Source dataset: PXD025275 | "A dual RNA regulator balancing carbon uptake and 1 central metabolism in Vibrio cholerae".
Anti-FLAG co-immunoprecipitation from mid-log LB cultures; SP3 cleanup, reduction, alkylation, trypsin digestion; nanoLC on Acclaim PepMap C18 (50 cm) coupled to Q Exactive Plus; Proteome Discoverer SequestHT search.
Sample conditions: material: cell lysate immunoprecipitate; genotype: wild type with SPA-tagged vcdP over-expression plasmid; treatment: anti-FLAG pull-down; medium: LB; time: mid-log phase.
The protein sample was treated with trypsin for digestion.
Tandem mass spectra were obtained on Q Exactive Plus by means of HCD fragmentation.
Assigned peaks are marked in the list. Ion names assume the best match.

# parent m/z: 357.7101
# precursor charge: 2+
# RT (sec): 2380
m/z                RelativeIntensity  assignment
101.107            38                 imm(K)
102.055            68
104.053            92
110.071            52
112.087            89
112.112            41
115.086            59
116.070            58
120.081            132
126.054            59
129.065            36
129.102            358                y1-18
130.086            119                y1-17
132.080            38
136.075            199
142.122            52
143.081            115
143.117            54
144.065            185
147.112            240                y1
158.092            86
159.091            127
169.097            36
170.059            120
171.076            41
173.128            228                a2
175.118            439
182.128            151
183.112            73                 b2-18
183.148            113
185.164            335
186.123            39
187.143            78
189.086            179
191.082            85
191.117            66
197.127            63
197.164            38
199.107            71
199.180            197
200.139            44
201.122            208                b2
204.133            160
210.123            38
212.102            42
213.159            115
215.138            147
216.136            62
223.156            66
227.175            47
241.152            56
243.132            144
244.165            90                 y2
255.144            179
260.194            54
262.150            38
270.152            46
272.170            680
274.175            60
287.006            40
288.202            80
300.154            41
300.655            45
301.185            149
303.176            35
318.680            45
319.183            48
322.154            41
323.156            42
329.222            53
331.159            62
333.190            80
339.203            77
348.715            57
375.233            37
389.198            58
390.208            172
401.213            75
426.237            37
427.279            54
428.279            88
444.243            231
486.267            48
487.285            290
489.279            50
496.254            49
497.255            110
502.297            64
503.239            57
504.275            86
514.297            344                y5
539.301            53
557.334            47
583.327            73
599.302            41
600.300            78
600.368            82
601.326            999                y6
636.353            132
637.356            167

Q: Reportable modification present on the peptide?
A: Nope.

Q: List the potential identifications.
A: LSNGVPK
P(correct): 0.85
Lower-ranked matches: none of these (0.15)

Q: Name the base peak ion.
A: The ion y6 accounts for m/z 601.326: the last 6 residues (SNGVPK), charge 1+.

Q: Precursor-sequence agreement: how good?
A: The calculated value is m/z 357.7109, and the resulting error is -2.2 ppm.

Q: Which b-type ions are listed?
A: b2.

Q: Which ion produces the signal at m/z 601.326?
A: The ion at m/z 601.326 is y6, corresponding to the last 6 residues (SNGVPK), charge 1+.